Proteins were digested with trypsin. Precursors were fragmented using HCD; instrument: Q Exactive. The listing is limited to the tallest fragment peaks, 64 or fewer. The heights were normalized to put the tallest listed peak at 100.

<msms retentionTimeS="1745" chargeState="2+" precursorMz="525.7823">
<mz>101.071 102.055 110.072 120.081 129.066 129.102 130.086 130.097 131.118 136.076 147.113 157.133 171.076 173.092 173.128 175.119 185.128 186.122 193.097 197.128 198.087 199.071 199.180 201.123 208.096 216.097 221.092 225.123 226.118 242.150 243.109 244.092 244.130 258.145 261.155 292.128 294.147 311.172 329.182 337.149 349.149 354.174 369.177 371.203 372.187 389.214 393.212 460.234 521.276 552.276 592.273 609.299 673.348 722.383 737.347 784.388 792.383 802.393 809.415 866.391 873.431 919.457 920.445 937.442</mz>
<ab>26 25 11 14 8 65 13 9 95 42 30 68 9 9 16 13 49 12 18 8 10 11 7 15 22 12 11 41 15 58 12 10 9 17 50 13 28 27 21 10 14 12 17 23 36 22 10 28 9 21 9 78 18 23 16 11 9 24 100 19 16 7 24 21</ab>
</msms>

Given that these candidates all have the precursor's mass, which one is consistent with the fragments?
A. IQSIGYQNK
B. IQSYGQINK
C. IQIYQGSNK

A, peptide IQSIGYQNK.

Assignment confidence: confident
Peaks accounted for: y1 147.113; y2 261.155; y3 389.214; y4 552.276; y5 609.299; y6 722.383; y7 809.415; b2 242.150; b3 329.182; y1-H2O 129.102; y1-NH3 130.086; y2-NH3 244.130; y3-H2O 371.203; y3-NH3 372.187; y5-NH3 592.273; y7-NH3 792.383; y8-H2O 919.457; y8-NH3 920.445; y8-H2O(2+) 460.234; b2-NH3 225.123; b3-H2O 311.172; SI-CO internal 173.128; GY-CO internal 193.097; QS-H2O internal 198.087; SI internal 201.123; QS internal 216.097; GY internal 221.092; QN internal 243.109; SIG internal 258.145; YQ internal 292.128; GYQ internal 349.149; imm(Q) 101.071; imm(Y) 136.076